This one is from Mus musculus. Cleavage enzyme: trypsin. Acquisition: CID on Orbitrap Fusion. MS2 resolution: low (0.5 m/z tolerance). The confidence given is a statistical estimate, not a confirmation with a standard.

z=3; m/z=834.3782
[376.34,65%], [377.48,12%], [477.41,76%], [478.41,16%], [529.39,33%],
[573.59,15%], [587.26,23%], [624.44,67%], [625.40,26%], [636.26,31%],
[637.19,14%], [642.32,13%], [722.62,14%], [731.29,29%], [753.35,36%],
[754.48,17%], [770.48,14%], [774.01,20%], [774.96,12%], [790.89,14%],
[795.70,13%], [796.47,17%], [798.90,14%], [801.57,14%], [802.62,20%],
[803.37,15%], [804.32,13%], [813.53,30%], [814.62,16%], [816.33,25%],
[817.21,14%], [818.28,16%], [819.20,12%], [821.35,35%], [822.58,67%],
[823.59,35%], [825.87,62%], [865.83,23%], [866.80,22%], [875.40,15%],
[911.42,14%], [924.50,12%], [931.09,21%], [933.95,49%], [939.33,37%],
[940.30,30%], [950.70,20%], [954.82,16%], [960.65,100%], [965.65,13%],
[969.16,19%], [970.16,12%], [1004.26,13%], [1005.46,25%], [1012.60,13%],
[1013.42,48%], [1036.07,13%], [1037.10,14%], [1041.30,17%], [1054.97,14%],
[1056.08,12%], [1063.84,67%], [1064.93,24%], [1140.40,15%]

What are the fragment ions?
376.34 = y1+, 477.41 = y2+, 624.44 = y3+, 753.35 = y4+, 911.42 = y6+, 969.16 = y16++, 636.26 = b7+, 821.35 = b9+, 939.33 = b19++, 1063.84 = b21++, 803.37 = b9-H2O+ or y12-H2O++, 377.48 = y1+ 13C, 478.41 = y2+ 13C, 625.40 = y3+ 13C, 637.19 = b7+ 13C, 754.48 = y4+ 13C

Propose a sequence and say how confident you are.
SDFGSAAGQGYC(+57.02)QGGFSAEFTK(+229.16) (0.99)